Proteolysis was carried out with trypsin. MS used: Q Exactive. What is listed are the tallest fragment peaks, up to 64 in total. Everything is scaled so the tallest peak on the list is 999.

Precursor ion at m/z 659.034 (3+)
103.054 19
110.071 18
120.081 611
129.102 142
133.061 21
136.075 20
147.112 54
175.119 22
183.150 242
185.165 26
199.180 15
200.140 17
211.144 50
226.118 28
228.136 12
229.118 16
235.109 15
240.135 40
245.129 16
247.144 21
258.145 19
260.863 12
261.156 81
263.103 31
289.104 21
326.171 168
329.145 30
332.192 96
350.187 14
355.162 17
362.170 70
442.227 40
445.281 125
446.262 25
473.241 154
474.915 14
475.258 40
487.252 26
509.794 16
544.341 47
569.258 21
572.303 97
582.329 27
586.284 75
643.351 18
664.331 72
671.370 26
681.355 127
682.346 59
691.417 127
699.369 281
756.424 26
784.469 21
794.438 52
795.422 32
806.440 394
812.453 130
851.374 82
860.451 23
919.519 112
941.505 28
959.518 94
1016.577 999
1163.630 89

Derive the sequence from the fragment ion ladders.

The uncharged mass of the precursor at m/z 659.034 (3+) is 1974.080 Da.

y series, C-terminal residue first, counted from water plus a proton (19.018):
y1 147.112: +128.094 = K
y2 261.156: +114.044 = N
y3 332.192: +71.036 = A
y4 445.281: +113.089 = L/I
y5 544.341: +99.060 = V
y6 691.417: +147.076 = F
y7 806.440: +115.023 = D
y8 919.519: +113.079 = L/I
y9 1016.577: +97.058 = P
y10 1163.630: +147.053 = F
From: last y ion; to: whole peptide (MH+); difference: 811.46 = a stretch of undetermined residues

b series, N-terminal residue first, counted from a proton (1.007):
b2 258.145: +257.138 = tentatively E + K, or R + T, order unknown
b 586.284: +328.139 = a stretch of undetermined residues
b 699.369: +113.085 = L/I
b 812.453: +113.084 = L/I
b 959.518: +147.065 = F

Combined: [gap 257.138][gap 328.139]LLFPLDFVLANK. These steps give only the mass of each gap. Leu and Ile weigh the same, so both are written L.

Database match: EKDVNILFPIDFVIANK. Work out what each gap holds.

257.138 Da is EK, whose residues add up to 257.138.
328.139 Da is DVN, whose residues add up to 328.138.
Whole peptide: calculated 1974.083 Da, measured 1974.080.

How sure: 99%
Peak assignments: {"120.08": "immonium F", "129.10": "y1-H2O", "147.11": "y1", "183.15": "PI-CO internal", "200.14": "NI-CO internal", "211.14": "PI internal", "228.14": "NI internal", "229.12": "ID internal", "235.11": "DF-CO internal", "240.14": "b2-H2O", "245.13": "FP internal", "247.14": "FV internal", "258.15": "b2", "261.16": "y2", "263.10": "DF internal", "326.17": "PID internal", "329.15": "DVN internal", "332.19": "y3", "350.19": "b6++", "355.16": "b3-H2O", "362.17": "DFV internal", "442.23": "DVNI internal", "445.28": "y4", "473.24": "FPID internal", "475.26": "IDFV internal", "544.34": "y5", "569.26": "b5-NH3", "572.30": "PIDFV internal", "582.33": "y10++", "586.28": "b5", "671.37": "a6", "681.36": "b6-H2O", "682.35": "b6-NH3", "691.42": "y6", "699.37": "b6", "794.44": "b7-H2O", "795.42": "b7-NH3", "806.44": "y7", "812.45": "b7", "919.52": "y8", "941.51": "b8-H2O", "959.52": "b8", "1016.58": "y9", "1163.63": "y10"}